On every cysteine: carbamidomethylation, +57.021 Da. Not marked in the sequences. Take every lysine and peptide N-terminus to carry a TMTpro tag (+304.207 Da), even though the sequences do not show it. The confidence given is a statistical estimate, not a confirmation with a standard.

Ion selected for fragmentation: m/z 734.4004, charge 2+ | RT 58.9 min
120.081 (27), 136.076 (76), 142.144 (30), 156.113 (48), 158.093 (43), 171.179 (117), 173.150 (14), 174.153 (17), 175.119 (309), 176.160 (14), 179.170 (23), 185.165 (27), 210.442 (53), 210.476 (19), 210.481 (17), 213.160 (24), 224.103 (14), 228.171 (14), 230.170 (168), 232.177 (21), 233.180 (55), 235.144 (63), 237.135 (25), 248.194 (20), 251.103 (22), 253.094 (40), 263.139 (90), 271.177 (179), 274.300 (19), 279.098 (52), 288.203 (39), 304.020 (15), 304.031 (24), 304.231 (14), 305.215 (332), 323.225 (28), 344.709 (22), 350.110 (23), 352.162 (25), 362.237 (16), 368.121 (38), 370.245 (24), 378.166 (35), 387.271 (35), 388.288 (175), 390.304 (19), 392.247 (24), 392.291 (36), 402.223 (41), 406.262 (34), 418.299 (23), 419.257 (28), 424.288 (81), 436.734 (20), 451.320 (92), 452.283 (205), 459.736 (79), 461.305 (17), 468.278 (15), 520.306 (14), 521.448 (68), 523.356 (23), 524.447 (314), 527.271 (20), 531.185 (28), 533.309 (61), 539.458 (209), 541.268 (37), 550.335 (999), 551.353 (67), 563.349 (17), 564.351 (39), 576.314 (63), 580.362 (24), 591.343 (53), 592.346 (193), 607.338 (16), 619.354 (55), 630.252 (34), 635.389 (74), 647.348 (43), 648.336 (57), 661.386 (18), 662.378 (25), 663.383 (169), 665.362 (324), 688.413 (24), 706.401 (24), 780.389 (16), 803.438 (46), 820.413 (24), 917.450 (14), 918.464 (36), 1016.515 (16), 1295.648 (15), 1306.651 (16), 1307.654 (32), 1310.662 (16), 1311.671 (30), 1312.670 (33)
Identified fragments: y(4) (550.335), whole tag (305.215), y(5) (665.362), y(1) (175.119), b(1) (452.283), y(2)-NH3 (271.177), internal-YV (263.139), a(1) (424.288), b(5)++ (459.736), immonium Y (136.076), b(2) (551.353), internal-YV-CO (235.144), y(4)-NH3 (533.309), y(5)-NH3 (648.336), internal-N(deam)Y (279.098), b(4) (803.438), y(1)-NH3 (158.093), b(8)++ (647.348), b(4)++ (402.223), internal-HD (253.094), y(2) (288.203), internal-HDN(deam) (368.121), b(6)++ (541.268), b(5) (918.464), y(3) (387.271), internal-N(deam)YV (378.166), internal-HDN(deam)Y (531.185), immonium F (120.081), internal-VI-CO (185.165), internal-VHD (352.162), internal-VH (237.135), y(3)-NH3 (370.245), internal-VI (213.160), b(3) (688.413), a(2) (523.356), internal-N(deam)Y-CO (251.103), y(6) (780.389), y(8) (1016.515), y(7) (917.450)
Ranking:
- FVHDN(deam)YVIR (prob. 0.99)
Mods: deamidation on N5
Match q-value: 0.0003
From protein: Carbamoyl-phosphate synthase [ammonia], mitochondrial (Cps1, P07756)
Position in protein: 1445-1453
Taxon: Rattus norvegicus
Observed mass: 1466.786 Da
Order not fixed by the main ion series: none

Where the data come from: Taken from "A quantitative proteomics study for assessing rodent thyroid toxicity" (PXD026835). Sampled organism(s): Rattus norvegicus. Conditions of this sample: strain: Wistar (RjHan:WI), male; material: liver; fraction: 1. Enzyme used for proteolysis: trypsin. Instrument: Q Exactive HF, HCD.